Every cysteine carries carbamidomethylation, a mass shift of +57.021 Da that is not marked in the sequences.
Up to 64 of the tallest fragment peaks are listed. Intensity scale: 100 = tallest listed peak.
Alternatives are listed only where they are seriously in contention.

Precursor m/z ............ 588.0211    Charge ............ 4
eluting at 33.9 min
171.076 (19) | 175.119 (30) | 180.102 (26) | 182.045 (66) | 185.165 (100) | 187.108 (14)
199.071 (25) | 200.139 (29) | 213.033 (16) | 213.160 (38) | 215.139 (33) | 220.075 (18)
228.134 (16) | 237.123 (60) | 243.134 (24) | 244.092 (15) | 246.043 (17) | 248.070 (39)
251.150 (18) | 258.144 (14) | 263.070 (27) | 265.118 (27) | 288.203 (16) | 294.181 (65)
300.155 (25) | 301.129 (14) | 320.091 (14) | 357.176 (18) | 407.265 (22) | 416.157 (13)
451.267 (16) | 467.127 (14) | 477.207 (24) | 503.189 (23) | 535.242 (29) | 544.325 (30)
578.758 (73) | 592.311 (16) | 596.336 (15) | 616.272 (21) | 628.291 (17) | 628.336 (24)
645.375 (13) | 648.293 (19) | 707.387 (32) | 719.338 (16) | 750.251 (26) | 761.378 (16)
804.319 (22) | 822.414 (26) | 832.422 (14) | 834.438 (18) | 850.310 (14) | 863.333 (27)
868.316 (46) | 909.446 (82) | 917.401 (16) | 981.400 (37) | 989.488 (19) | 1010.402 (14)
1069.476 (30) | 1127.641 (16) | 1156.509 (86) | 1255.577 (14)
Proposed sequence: DM[Oxidation]GM[Oxidation]KESGILVSCSDYHIFK
Probability: 99%
PTMs: oxidation on M2 and oxidation on M4
Chemical formula: C100H157N25O34S3
Matched intensity: 45%
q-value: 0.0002
Protein: Pyruvate carboxyltransferase (Cthe_3157, A3DK73)
Residues: 140-159
Order not shown by the fragments: D1-M2, K5-G8, F19-K20
Matched peaks: b2-CH4SO 199.07, int SGI 258.14, b2 263.07, y2 294.18, b3 320.09, y3 407.27, int DYH 416.16, b4 467.13, int SDYH 503.19, y8++ 535.24, y4 544.33, y9++ 578.76, y10++ 628.29, y5 707.39, y13-NH3++ 761.38, b8-CH4SO 804.32, y6 822.41, b8-H2O 850.31, b8 868.32, y7 909.45, b9-CH4SO 917.40, b9 981.40, y8 1069.48, y9 1156.51, y10 1255.58

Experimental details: Recorded for this sample: organism: SEM1b microbial consortium (Ruminiclostridium thermocellum, Coprothermobacter proteolyticus, Methanothermobacter thermautotrophicus and others); material: cells from culture; medium: spruce cellulose medium; time: 23 h. Digestion was done with trypsin. Setup: Q Exactive, HCD.